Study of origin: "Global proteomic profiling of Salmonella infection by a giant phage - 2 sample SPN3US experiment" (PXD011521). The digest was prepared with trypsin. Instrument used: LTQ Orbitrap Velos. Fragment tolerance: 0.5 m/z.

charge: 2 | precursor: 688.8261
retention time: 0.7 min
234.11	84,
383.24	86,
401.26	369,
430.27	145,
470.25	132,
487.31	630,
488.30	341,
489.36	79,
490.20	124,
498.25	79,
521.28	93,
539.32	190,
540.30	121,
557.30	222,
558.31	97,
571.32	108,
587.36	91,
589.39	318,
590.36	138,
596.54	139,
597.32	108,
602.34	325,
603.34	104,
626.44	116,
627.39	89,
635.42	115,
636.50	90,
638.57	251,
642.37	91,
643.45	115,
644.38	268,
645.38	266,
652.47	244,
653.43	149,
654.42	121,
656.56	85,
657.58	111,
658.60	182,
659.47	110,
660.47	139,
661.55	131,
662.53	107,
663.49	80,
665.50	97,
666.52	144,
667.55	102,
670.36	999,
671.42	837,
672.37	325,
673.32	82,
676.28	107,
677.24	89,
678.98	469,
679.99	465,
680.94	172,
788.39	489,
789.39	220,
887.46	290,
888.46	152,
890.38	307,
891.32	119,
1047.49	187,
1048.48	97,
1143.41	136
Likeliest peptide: TPMC[+57.0215]VVSN[+0.9840]GPVSK (very high, 98%)
Elemental formula: C57H97N15O20S2; Error: -7.2 ppm; Share of listed intensity explained: 40%; Order not fixed by the main ion series: T1-M3, V6-S7, P10-V11, S12-K13
Interpreted peaks: 234.11 is y_2; 430.27 is y_4; 487.31 is y_5; 602.34 is y_6; 788.39 is y_8; 887.46 is y_9; 1047.49 is y_10; 490.20 is b_4; 589.39 is b_5; 890.38 is b_8; 1143.41 is b_11; 470.25 is y_5-NH3; 571.32 is b_5-H2O; 670.36 is b_6-H2O; 590.36 is b_5 M+1; 603.34 is y_6 M+1; 789.39 is y_8 M+1; 888.46 is y_9 M+1; 891.32 is b_8 M+1; 1048.48 is y_10 M+1